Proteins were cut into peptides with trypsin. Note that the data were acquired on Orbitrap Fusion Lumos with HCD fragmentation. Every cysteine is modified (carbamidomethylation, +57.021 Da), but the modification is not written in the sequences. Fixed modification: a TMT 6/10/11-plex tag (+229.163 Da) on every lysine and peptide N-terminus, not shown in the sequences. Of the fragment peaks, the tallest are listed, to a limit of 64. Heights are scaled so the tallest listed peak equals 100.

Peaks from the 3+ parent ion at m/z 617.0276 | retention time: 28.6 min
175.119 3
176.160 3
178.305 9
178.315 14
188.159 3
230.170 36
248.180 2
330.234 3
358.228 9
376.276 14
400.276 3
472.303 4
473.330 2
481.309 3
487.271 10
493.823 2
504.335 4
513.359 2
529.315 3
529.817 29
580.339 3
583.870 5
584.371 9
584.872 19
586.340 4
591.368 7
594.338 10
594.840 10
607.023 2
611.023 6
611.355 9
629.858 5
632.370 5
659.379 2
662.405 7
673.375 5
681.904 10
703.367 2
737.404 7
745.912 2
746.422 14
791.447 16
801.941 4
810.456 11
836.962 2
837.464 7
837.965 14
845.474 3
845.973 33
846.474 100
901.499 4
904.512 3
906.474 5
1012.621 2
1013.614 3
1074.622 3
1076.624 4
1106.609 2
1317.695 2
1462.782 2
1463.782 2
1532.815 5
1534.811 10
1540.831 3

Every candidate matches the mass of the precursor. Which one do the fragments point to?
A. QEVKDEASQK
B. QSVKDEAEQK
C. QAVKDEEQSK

(A)
Per candidate, the matched b and y ions number 18 for A, 6 for B and 6 for C.

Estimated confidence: confident, 99%
Identified fragments: {"230.170": "intact tag", "330.234": "a1", "358.228": "b1", "376.276": "y1", "472.303": "b4(2+)", "487.271": "b2", "504.335": "y2", "529.817": "b5(2+)", "586.340": "b3", "591.368": "y3", "594.338": "b6(2+)", "594.840": "b6(2+) iso1", "611.023": "precursor-18(3+)", "611.355": "precursor-17(3+)", "629.858": "b7(2+)", "632.370": "y7(2+)", "662.405": "y4", "673.375": "b8(2+)", "681.904": "y8(2+)", "737.404": "b9(2+)", "746.422": "y9(2+)", "791.447": "y5", "906.474": "y6"}